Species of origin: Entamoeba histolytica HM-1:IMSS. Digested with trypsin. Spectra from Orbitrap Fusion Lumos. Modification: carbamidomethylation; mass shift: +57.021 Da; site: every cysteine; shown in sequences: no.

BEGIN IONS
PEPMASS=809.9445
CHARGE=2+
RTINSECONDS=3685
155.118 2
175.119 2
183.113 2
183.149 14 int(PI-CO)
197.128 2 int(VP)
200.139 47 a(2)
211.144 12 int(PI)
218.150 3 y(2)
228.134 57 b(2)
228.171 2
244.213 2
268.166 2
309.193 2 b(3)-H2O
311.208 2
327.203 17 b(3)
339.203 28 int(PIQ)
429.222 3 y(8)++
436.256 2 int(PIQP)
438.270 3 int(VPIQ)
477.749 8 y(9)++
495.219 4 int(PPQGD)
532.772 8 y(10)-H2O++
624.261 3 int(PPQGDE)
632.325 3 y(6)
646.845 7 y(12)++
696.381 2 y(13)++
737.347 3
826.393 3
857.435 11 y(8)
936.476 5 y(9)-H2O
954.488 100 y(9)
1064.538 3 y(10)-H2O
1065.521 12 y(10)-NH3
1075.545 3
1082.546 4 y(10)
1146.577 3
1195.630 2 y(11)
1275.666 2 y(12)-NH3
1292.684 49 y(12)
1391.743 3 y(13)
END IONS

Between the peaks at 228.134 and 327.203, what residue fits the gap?
Subtraction gives 99.069, which matches the residue mass of valine (V) (99.068).

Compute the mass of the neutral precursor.
Take the m/z, subtract 1.00728, multiply what remains by 2, and you get 1617.874 Da.

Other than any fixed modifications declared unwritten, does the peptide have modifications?
No, none to report.

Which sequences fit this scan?
1. NIVPIQPPQGDELAK, confident, 99%

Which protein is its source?
Rho-related protein racG (RACG, O76321), residues 133 to 147.